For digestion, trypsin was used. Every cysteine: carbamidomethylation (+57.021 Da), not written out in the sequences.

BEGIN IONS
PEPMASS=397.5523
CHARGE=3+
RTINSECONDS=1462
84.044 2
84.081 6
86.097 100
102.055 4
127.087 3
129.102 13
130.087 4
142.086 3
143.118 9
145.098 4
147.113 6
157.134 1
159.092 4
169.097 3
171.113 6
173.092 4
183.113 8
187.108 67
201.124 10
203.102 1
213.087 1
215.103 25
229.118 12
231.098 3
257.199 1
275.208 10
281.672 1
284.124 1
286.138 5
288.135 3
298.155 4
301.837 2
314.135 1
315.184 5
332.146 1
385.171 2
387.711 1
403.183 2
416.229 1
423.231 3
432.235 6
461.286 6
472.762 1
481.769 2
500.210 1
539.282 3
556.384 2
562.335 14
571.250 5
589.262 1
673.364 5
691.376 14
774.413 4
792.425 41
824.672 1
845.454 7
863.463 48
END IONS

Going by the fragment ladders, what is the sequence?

In neutral form, the 3+ precursor at m/z 397.5523 has a mass of 1189.635 Da.

y ladder, starting at 19.018 for water plus a proton, read from the C-terminus:
y1 147.113: +128.095 = K
y2 275.208: +128.095 = K
y3 461.286: +186.078 = W
y4 562.335: +101.049 = T
y5 691.376: +129.041 = E
y6 792.425: +101.049 = T
y7 863.463: +71.038 = A
Last y ion to MH+: 327.18 = an unread stretch

Sequence with mass gaps: [gap 327.18]ATETWKK.

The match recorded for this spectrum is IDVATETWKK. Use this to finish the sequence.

327.18 = IDV (calculated 327.179)
The peptide's calculated mass is 1189.634 Da.

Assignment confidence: 0.99
Peak labels: 84.04 -> E-H2O immonium, 84.08 -> K-NH3 immonium, 86.10 -> L/I immonium, 102.06 -> E immonium, 129.10 -> y1-H2O, 130.09 -> y1-NH3, 143.12 -> int(VA-CO), 145.10 -> int(AT-CO), 147.11 -> y1, 159.09 -> W immonium, 171.11 -> int(VA), 173.09 -> int(AT), 187.11 -> int(DV-CO), 201.12 -> a2, 203.10 -> int(TE-CO), 213.09 -> int(TE-H2O), 215.10 -> int(DV), 229.12 -> b2, 231.10 -> int(TE), 257.20 -> y2-H2O, 275.21 -> y2, 281.67 -> y4(2+), 286.14 -> int(DVA), 288.14 -> int(TW), 314.14 -> int(TET-H2O), 315.18 -> int(WK), 332.15 -> int(TET), 387.71 -> y6-H2O(2+), 403.18 -> int(ATET), 416.23 -> int(TWK), 423.23 -> y7-H2O(2+), 432.24 -> y7(2+), 461.29 -> y3, 472.76 -> y8-H2O(2+), 481.77 -> y8(2+), 539.28 -> y9(2+), 562.34 -> y4, 673.36 -> y5-H2O, 691.38 -> y5, 774.41 -> y6-H2O, 792.43 -> y6, 845.45 -> y7-H2O, 863.46 -> y7